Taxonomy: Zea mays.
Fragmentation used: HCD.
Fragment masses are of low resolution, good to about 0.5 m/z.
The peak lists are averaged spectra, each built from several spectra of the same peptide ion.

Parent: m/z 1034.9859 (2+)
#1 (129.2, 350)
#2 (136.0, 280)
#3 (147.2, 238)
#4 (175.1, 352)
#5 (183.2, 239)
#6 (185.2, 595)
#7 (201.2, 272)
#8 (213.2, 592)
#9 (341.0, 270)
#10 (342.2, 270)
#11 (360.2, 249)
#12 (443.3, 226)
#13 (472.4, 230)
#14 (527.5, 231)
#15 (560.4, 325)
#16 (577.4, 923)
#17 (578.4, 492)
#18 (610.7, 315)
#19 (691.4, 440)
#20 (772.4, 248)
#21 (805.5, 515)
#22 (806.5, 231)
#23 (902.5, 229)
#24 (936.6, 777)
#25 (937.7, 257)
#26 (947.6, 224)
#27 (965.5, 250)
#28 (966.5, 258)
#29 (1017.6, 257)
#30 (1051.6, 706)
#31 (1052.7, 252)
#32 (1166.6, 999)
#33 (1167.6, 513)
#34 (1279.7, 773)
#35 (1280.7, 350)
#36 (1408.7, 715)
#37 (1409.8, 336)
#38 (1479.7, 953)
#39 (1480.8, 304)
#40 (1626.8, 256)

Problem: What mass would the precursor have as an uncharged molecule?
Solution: In daltons, 2067.957, from (m/z − 1.00728) × 2.

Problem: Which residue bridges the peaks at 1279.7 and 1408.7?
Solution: A residue mass of 129.0, that of glutamate (E), matches the observed gap of 129.0.

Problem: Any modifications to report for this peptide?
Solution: None.

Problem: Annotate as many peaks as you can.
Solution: {"1166.6": "y10", "1479.7": "y13", "577.4": "y5", "936.6": "y8", "1279.7": "y11", "1408.7": "y12", "1051.6": "y9", "185.2": "a2", "213.2": "b2", "805.5": "y7", "1167.6": "y10 isotope", "691.4": "y6", "175.1": "y1", "1280.7": "y11 isotope", "1409.8": "y12 isotope", "560.4": "y5-NH3", "1480.8": "y13 isotope", "937.7": "y8 isotope", "1626.8": "y14", "1052.7": "y9 isotope", "772.4": "b7-H2O", "806.5": "y7 isotope", "443.3": "b4"}

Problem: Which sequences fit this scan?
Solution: IVETFAELDDMNNPSFAR
Match probability: 0.99
Alternatives: none found